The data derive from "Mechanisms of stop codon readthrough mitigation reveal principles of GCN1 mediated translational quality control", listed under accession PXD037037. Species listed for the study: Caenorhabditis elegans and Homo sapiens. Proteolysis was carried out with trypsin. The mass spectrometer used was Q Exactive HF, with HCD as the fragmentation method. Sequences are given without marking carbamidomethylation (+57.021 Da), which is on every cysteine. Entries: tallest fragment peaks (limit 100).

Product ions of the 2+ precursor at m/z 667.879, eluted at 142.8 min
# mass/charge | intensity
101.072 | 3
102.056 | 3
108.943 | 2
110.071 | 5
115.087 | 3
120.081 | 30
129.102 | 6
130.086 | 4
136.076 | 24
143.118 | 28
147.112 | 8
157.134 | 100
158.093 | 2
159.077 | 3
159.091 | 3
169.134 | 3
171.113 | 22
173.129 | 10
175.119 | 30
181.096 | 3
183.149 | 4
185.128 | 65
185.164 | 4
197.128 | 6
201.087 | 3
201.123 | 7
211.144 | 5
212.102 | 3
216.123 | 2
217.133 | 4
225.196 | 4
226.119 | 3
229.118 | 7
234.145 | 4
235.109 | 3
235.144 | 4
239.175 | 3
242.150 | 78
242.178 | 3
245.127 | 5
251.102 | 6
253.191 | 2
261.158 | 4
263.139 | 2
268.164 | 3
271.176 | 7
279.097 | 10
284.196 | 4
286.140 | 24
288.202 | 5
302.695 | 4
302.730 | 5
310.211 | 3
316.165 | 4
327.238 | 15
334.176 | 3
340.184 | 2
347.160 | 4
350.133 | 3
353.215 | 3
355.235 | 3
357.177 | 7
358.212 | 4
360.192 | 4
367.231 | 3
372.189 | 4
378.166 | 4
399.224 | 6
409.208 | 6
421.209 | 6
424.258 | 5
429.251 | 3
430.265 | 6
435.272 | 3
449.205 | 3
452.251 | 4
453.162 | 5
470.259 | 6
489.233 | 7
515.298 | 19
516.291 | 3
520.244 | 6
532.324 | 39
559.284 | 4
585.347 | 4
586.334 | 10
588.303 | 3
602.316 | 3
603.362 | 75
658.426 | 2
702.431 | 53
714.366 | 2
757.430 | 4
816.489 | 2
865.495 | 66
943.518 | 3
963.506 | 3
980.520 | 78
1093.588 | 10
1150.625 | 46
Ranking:
1. ALGLDYVAPFLR (confident, 99%)
Modified residues: none
Chemical formula: C64H99N15O16
Monoisotopic mass: 1333.7394 Da
Explained intensity: 80%
Bond coverage: 10 of 11
Protein: Uncharacterized protein (B0379.1, Q9XU45)
Protein's organism: Caenorhabditis elegans
Precursor neutral mass: 1333.743 Da
Residues the ladder does not order: A1-L2
Interpreted peaks: imm(F) 120.081, imm(Y) 136.076, internal-LG-CO 143.118, a2 157.134, y1-NH3 158.093, internal-LG 171.113, y1 175.119, b2 185.128, internal-LD-CO 201.123, internal-PF-CO 217.133, internal-LD 229.118, internal-YV-CO 235.144, b3 242.150, internal-PF 245.127, internal-DY-CO 251.102, internal-FL 261.158, internal-YV 263.139, internal-VAP 268.164, y2-NH3 271.176, internal-DY 279.097, internal-LGL 284.196, internal-GLD 286.140, y2 288.202, internal-APF 316.165, a4 327.238, internal-YVA 334.176, b4 355.235, internal-PFL 358.212, internal-DYV 378.166, internal-LGLD 399.224, internal-APFL 429.251, y3 435.272, internal-GLDY 449.205, b5-H2O 452.251, b5 470.259, y4-NH3 515.298, y4 532.324, y5-NH3 586.334, y5 603.362, y6 702.431, y7 865.495, y8 980.520, y10 1150.625